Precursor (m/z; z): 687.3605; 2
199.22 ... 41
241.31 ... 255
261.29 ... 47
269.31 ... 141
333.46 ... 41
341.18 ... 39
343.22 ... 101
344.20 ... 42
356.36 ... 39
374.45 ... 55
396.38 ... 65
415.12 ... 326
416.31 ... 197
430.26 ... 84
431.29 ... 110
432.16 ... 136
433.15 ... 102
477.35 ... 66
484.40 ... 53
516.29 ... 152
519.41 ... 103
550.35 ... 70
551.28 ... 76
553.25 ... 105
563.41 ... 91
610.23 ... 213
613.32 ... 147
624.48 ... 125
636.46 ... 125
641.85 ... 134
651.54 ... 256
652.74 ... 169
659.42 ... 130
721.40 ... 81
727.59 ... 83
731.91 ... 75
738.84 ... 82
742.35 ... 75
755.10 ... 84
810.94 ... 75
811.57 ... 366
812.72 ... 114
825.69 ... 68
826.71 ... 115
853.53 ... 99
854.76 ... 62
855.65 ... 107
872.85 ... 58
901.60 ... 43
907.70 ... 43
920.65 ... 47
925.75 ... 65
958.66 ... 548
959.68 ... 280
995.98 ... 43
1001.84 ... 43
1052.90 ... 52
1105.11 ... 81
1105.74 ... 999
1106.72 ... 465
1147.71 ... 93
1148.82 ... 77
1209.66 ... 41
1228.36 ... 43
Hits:
1. (ac)-LIFFYEWSVK [more likely than not]
Measured neutral mass: 1372.706 Da
Fragment ions:
241.31: a2+
269.31: b2+
333.46: y3+
519.41: y4+
563.41: b4+
610.23: y9++
811.57: y6+
812.72: y6+ iso1
855.65: b6+
958.66: y7+
959.68: y7+ iso1
1105.74: y8+
1106.72: y8+ iso1
1209.66: b9-H2O+

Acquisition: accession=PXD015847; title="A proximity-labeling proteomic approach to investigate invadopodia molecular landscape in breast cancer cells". Derived from Homo sapiens. Recorded for this sample: strain: MDA-MB-231; material: cells; extract: avidin pulldown of biotinylated proteins. The proteins underwent trypsin digestion. Data acquired on LTQ Orbitrap Velos. Fragment tolerance: 0.5 m/z.